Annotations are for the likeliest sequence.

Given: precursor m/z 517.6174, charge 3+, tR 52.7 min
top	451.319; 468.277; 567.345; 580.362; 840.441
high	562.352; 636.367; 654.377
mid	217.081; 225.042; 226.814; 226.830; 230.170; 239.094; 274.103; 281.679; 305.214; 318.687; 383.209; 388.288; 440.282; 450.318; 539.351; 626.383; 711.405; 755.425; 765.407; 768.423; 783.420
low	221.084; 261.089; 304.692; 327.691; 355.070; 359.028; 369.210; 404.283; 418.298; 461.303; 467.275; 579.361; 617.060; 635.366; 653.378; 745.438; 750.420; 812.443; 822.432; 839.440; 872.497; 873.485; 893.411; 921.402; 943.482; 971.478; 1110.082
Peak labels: 217.081 internal SE, 261.089 internal ME, 274.103 internal SEG, 281.679 y_2-H2O^2+, 305.214 whole tag, 440.282 a_1, 451.319 y_1, 468.277 b_1, 539.351 a_2, 562.352 y_2-H2O, 567.345 b_2, 580.362 y_2, 626.383 a_3, 636.367 b_3-H2O, 654.377 b_3, 711.405 y_3, 750.420 y_4-H2O, 755.425 a_4, 765.407 b_4-H2O, 768.423 y_4, 783.420 b_4, 812.443 a_5, 822.432 b_5-H2O, 840.441 b_5, 943.482 a_6, 971.478 b_6
Proposed sequence: [TMTpro]-YVSEGMEK[TMTpro] (firm)
Mods: a TMTpro tag on the N-terminus and a TMTpro tag on K8
Formula: C56[13C]14H113N11[15N]4O21S
Calculated mass: 1549.8307 Da
Precursor mass error: -0.2 ppm
Matched intensity: 84%
Cleavages seen: 7 of 7
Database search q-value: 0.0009
Source protein: Phosphatidate phosphatase APP1 catalytic domain-containing protein (Bd1034, Q6MP33)
Position in protein: 19-26
Precursor neutral mass: 1549.830 Da

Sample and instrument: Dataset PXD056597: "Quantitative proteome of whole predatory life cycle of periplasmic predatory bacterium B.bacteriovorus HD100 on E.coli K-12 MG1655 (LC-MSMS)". Derived from Bdellovibrio bacteriovorus HD100. Digestion of the proteins employed trypsin. Source instrument: Orbitrap Fusion Lumos.